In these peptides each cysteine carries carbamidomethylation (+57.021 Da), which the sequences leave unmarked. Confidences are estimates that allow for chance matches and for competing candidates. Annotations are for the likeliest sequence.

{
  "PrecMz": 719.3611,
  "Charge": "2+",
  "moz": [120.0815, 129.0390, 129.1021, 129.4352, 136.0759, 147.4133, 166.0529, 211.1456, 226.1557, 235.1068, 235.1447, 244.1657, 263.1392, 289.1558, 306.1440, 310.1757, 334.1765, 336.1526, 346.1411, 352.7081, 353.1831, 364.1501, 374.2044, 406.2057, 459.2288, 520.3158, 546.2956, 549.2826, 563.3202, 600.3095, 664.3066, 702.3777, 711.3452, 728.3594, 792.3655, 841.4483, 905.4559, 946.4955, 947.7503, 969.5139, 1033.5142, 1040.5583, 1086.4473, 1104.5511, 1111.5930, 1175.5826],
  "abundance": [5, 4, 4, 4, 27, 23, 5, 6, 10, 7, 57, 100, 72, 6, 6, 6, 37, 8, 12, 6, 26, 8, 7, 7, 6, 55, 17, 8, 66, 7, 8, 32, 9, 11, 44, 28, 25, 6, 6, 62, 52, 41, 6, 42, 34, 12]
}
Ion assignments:
- 263.1392: b2
- 969.5139: y9-CH4SO
- 235.1447: a2
- 1033.5142: y9
- 792.3655: y6
- 1104.5511: y10
- 334.1765: b3
- 1111.5930: y11-CH4SO
- 841.4483: y7-CH4SO
- 136.0759: imm(Y)
- 905.4559: y7
- 1175.5826: y11
- 549.2826: y4
- 664.3066: y5
- 600.3095: y5-CH4SO
- 306.1440: internal-YAA
Likeliest peptide: VYAAGALQDVQM[Oxidation]R
Reliability: 99%
PTMs: oxidation on M12; Chemical formula: C61H100N18O20S; Precursor error: -0.4 ppm; Backbone bonds with an ion: 7 of 12; Protein: Eukaryotic translation initiation factor 4 gamma 2 (LOC113508571, A0A7E5X4D0); Protein positions: 295-307; Organism: Trichoplusia ni; Order taken from the database: V1-Y2, G5-A6, V10-R13

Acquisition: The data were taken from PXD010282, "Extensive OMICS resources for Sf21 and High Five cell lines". The study covers Spodoptera frugiperda and Trichoplusia ni. The protease here was trypsin. Charge deconvolution was applied to those fragments whose charge was readable.